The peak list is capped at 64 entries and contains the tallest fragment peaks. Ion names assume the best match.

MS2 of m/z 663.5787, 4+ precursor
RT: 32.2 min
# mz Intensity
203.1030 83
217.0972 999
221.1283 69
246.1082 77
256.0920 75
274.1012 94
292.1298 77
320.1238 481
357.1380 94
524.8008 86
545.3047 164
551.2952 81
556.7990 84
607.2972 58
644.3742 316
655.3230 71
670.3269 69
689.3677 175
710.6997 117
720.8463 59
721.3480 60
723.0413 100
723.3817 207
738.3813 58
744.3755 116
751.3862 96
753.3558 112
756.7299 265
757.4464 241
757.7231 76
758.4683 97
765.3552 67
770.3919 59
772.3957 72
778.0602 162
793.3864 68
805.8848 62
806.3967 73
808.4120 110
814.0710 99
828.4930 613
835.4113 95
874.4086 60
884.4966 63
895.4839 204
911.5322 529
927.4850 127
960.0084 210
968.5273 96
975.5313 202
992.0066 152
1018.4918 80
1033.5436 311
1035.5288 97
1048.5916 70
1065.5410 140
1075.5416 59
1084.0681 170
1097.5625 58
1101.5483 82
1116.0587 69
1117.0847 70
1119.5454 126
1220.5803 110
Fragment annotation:
* 545.3047 = y4
* 644.3742 = y5
* 757.4464 = y6
* 828.4930 = y7
* 975.5313 = y8
* 556.7990 = y9++
* 770.3919 = y13++
* 927.4850 = y16++
* 992.0066 = y17++
* 1065.5410 = y18++
* 710.6997 = y18+++
* 1116.0587 = y19++
* 744.3755 = y19+++
* 778.0602 = y20+++
* 320.1238 = b2
* 911.5322 = y8-CH4SO
* 1048.5916 = y9-CH4SO
* 524.8008 = y9-CH4SO++
* 895.4839 = y16-CH4SO++
* 960.0084 = y17-CH4SO++
* 1033.5436 = y18-CH4SO++
* 1084.0681 = y19-CH4SO++
* 292.1298 = a2
Likeliest peptide: (cam)-FDTTFESARPTQTHM(ox)ALVQLER
Posterior probability: 65%
Other possibilities: FD(cam)TTFESARPTQTHM(ox)ALVQLER (confidence 25%)
The doubt is over which residue is modified.
Source protein: NAD-dependent protein deacylase sirtuin-6 (SIRT6, Q8N6T7)
Residues: 82-103

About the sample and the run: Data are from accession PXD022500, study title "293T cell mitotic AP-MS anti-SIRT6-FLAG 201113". The sample was taken from Homo sapiens. Sample conditions: strain: HEK293T; material: cells; treatment: paclitaxel (mitotic arrest); time: mitosis; medium: DMEM with 10% fetal bovine serum; extract: anti-FLAG immunoprecipitation, in-gel digest. The proteins underwent trypsin digestion. How were the spectra acquired? On Q Exactive HF, using HCD.